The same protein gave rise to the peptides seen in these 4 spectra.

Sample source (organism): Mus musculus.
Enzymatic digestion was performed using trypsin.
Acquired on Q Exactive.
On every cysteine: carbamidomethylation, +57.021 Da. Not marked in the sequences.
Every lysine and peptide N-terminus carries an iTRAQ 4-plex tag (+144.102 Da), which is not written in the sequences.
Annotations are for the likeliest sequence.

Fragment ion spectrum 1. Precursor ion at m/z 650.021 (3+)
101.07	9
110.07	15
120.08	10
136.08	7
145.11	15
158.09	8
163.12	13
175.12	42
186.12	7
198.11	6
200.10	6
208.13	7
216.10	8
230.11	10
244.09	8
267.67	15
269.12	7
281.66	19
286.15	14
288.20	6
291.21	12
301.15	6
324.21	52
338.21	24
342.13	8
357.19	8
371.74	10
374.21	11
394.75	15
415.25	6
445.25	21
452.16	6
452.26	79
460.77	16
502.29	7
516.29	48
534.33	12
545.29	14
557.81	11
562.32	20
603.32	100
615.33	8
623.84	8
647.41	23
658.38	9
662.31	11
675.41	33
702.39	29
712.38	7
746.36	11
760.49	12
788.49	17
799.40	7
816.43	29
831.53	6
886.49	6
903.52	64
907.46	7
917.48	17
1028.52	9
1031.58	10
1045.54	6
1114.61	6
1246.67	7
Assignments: imm(Q) = 101.07; imm(F) = 120.08; intact tag = 145.11; y1-NH3+ = 158.09; y1+ = 175.12; internal-AQ = 200.10; b2++ = 208.13; internal-TN = 216.10; internal-QT = 230.11; internal-DQ = 244.09; b3++ = 281.66; y2-NH3+ = 286.15; internal-NVS = 301.15; b4++ = 338.21; y3-NH3+ = 357.19; y3+ = 374.21; b5++ = 394.75; b2+ = 415.25; y4+ = 445.25; b6++ = 452.26; y5+ = 516.29; a3+ = 534.33; b3-NH3+ = 545.29; b8-H2O++ = 557.81; b3+ = 562.32; y6+ = 603.32; b9-NH3++ = 615.33; b9++ = 623.84; a4+ = 647.41; b4-NH3+ = 658.38; b4+ = 675.41; y7+ = 702.39; a5+ = 760.49; b5+ = 788.49; y8-NH3+ = 799.40; y8+ = 816.43; b6-NH3+ = 886.49; b6+ = 903.52; y9+ = 917.48; y10-NH3+ = 1028.52; b7+ = 1031.58; y10+ = 1045.54; b8-H2O+ = 1114.61; b9+ = 1246.67
Candidate peptides:
* RNFILDQTNVSAAAQR 0.99

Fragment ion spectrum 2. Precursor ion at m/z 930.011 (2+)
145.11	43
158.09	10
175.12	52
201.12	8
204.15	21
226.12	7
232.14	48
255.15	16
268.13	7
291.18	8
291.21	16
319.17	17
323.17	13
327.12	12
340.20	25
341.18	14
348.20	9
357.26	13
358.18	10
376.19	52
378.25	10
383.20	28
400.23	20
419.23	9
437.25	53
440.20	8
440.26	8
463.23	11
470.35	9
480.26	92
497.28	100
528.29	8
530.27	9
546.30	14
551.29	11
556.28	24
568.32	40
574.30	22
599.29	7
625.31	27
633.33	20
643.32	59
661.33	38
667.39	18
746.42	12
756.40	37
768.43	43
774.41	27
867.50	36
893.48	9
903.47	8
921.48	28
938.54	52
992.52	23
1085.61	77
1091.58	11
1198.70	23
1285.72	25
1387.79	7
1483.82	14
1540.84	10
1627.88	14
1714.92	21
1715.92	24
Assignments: intact tag = 145.11; y1-NH3+ = 158.09; y1+ = 175.12; internal-SL = 201.12; a1+ = 204.15; internal-PGA = 226.12; b1+ = 232.14; a2+ = 291.18; b2+ = 319.17; internal-APPG = 323.17; a3+ = 348.20; b3-H2O+ = 358.18; b3+ = 376.19; y4-NH3+ = 383.20; y4+ = 400.23; internal-SLFA = 419.23; y5-NH3+ = 480.26; y5+ = 497.28; a5+ = 546.30; y6-NH3+ = 551.29; b5-H2O+ = 556.28; y6+ = 568.32; b5+ = 574.30; a6+ = 633.33; b6-H2O+ = 643.32; b6+ = 661.33; y7+ = 667.39; b7-H2O+ = 756.40; y8+ = 768.43; b7+ = 774.41; y9+ = 867.50; a8+ = 893.48; b8-H2O+ = 903.47; b8+ = 921.48; y10+ = 938.54; b9+ = 992.52; y11+ = 1085.61; b10+ = 1091.58; y12+ = 1198.70; y13+ = 1285.72; y15+ = 1483.82; y16+ = 1540.84; y17+ = 1627.88
Candidate peptides:
* SSGPTSLFAVTVAPPGAR 0.99

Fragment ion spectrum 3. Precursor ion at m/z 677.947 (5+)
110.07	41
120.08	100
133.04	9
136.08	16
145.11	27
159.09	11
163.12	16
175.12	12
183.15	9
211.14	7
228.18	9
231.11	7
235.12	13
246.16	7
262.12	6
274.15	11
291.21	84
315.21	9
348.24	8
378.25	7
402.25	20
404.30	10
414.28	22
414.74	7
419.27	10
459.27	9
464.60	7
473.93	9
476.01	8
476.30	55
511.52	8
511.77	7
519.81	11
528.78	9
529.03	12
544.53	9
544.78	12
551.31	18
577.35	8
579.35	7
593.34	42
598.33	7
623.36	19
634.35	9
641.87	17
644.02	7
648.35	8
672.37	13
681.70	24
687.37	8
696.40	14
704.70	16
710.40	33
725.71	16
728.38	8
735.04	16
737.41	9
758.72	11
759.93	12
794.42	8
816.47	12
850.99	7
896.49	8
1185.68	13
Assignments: imm(H) = 110.07; imm(F) = 120.08; imm(C(cam)) = 133.04; intact tag = 145.11; internal-PL-CO = 183.15; internal-PL = 211.14; internal-PH = 235.12; a1+ = 246.16; internal-FN = 262.12; b1+ = 274.15; y1+ = 291.21; y2-NH3+ = 402.25; b6++ = 414.74; y2+ = 419.27; y3-NH3+ = 459.27; b11+++ = 473.93; y3+ = 476.30; b8++ = 519.81; b9++ = 593.34; y4+ = 623.36; b10++ = 641.87; b5+ = 672.37; b16+++ = 681.70; b11++ = 710.40; b17+++ = 735.04; y5+ = 737.41; b18+++ = 758.72; b12++ = 759.93; b13++ = 816.47; b14++ = 896.49; b9+ = 1185.68
Candidate peptides:
* EVLADRPLFPHVLCHNCAVEFNFGQK 0.99

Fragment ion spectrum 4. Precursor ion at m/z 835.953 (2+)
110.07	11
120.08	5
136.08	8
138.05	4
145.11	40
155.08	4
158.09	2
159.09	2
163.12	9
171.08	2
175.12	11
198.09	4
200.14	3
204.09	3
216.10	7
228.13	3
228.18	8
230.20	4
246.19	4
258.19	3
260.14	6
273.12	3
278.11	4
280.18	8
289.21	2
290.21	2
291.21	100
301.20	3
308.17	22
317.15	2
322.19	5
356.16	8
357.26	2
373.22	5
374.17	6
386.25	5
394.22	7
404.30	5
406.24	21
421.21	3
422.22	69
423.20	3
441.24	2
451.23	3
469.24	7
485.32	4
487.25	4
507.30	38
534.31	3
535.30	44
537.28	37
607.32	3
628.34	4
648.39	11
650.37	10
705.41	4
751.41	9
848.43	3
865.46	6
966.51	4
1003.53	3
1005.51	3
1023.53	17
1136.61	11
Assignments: imm(Y) = 136.08; intact tag = 145.11; internal-TN-H2O = 198.09; internal-NI-CO = 200.14; internal-TN = 216.10; internal-NI = 228.13; internal-GTN = 273.12; a1+ = 280.18; y1+ = 291.21; b1+ = 308.17; internal-TNT = 317.15; internal-GTNT = 374.17; a2+ = 394.22; y2+ = 406.24; b2+ = 422.22; a3+ = 507.30; b3+ = 535.30; y3+ = 537.28; b4+ = 648.39; y4+ = 650.37; b5+ = 705.41; y5+ = 751.41; y6-NH3+ = 848.43; y6+ = 865.46; y7+ = 966.51; b8-H2O+ = 1003.53; y8-H2O+ = 1005.51; y8+ = 1023.53; y9+ = 1136.61
Candidate peptides:
* YNILGTNTIMDK 0.99

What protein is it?
Heterogeneous nuclear ribonucleoprotein U (Hnrnpu, Q8VEK3).

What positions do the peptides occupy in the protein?
SSGPTSLFAVTVAPPGAR (182-199), EVLADRPLFPHVLCHNCAVEFNFGQK (413-438), YNILGTNTIMDK (501-512), RNFILDQTNVSAAAQR (551-566).

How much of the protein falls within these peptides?
72 of 800 amino acid residues (9%).